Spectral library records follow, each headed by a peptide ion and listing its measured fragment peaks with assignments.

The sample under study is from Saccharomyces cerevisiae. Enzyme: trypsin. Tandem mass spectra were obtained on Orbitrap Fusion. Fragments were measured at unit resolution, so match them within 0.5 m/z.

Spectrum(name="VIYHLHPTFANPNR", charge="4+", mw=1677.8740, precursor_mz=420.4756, ions=[(386.23, 10000, "y3"), (193.75, 7617, "y3(2+)"), (590.55, 6733, "b10(2+)"), (647.42, 5518, "b11(2+)"), (555.04, 4866, "b9(2+)"), (484.19, 4202), (648.19, 3899), (455.26, 2810), (546.02, 2778, "b9-18(2+)"), (289.26, 2339, "y2"), (364.76, 2292), (387.18, 2153, "y3 iso1"), (591.41, 1583), (185.19, 1497, "a2"), (432.11, 1432, "b11(3+)"), (233.83, 1242), (213.19, 1133, "b2"), (307.11, 978), (625.12, 928), (598.91, 838), (394.18, 734), (489.79, 734), (409.41, 649), (481.57, 637, "b8(2+)"), (556.02, 625), (546.97, 552), (728.50, 552), (412.06, 540), (382.35, 527, "b6(2+)"), (456.26, 505), (250.77, 493, "y4(2+)"), (186.15, 487), (631.46, 478), (228.32, 430), (511.22, 399), (272.10, 385), (360.97, 382), (541.28, 351), (485.09, 314), (290.23, 297), (195.13, 262, "b2-18"), (269.21, 252), (175.10, 243, "y1"), (242.15, 241), (763.42, 232, "b6"), (300.64, 187), (764.42, 183), (649.25, 165), (211.23, 161), (141.16, 159), (167.04, 153), (210.10, 145), (212.33, 117)])
Confidence in the match: 99%

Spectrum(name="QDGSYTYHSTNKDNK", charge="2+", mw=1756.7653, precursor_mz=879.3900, ions=[(871.19, 10000), (862.15, 3242), (872.01, 1791), (758.12, 1648, "y13(2+)"), (863.07, 1532), (806.61, 919), (807.52, 528), (1481.75, 390, "b13-17 iso1"), (798.50, 383, "b7-17"), (853.63, 364), (1480.67, 339, "b13-17"), (943.55, 319, "y8"), (815.54, 311), (261.18, 268, "y2"), (758.95, 266), (797.73, 229), (749.07, 224, "y13-18(2+)"), (935.40, 211, "b8-17"), (1207.68, 181), (873.01, 175), (376.17, 172), (944.59, 167, "y8 iso1"), (1106.61, 165), (740.63, 148), (1497.72, 148), (1498.77, 143), (749.91, 143), (618.36, 140, "y5"), (1482.70, 139), (719.38, 135), (1107.57, 135), (936.41, 123, "b8-17 iso1"), (1365.72, 120), (617.28, 115), (952.45, 111, "b8")])
Confidence in the match: 99%